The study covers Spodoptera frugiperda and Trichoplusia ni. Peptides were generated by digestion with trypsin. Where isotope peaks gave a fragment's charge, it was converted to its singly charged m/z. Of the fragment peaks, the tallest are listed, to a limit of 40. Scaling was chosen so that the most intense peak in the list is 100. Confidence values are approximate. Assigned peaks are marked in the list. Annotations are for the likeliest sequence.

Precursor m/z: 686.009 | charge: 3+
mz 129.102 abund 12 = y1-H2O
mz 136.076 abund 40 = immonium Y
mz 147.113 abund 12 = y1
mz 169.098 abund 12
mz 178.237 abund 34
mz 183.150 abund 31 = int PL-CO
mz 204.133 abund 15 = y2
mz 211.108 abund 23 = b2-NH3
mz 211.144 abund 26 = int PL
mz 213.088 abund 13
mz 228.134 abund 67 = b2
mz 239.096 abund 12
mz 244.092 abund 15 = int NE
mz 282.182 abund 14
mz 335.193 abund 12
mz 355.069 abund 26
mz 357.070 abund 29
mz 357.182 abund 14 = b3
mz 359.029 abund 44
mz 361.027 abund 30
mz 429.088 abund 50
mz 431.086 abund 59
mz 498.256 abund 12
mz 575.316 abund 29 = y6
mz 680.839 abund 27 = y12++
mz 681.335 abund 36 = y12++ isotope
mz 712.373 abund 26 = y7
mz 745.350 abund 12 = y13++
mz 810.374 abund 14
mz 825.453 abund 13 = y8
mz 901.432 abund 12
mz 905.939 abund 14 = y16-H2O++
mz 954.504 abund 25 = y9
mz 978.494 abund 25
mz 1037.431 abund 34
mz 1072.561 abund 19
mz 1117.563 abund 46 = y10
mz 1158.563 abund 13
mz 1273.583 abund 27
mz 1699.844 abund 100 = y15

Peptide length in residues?
18 residues in total.

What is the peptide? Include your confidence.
{"INEPLEGWYEIHGVSQGK": "99%"}

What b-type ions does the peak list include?
b2 and b3.